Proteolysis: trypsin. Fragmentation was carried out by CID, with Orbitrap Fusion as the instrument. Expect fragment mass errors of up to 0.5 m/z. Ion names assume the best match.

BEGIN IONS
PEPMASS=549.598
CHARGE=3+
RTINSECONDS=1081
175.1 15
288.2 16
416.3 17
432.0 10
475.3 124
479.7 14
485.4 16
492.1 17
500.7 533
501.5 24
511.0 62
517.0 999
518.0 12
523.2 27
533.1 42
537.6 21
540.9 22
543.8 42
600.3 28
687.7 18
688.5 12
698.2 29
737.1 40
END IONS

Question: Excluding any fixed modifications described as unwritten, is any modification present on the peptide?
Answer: Yes, the peptide carries a TMT 6/10/11-plex tag on the N-terminus, phosphorylation on S3 and a TMT 6/10/11-plex tag on K8.

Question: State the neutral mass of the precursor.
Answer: Mass (neutral) 1645.772 Da, computed as (m/z − 1.00728) × 3.

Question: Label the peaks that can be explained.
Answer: 475.3 -> y(6)++, 533.1 -> y(7)++, 698.2 -> b(4), 500.7 -> b(7)++, 737.1 -> b(9)++, 600.3 -> b(4)-H3PO4, 517.0 -> p-H3PO4+++, 543.8 -> p-H2O+++

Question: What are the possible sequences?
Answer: [TMT6plex]-ADS[Phospho]DSSQK[TMT6plex]DR
Probability: 98%

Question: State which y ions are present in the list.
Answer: y6 and y7.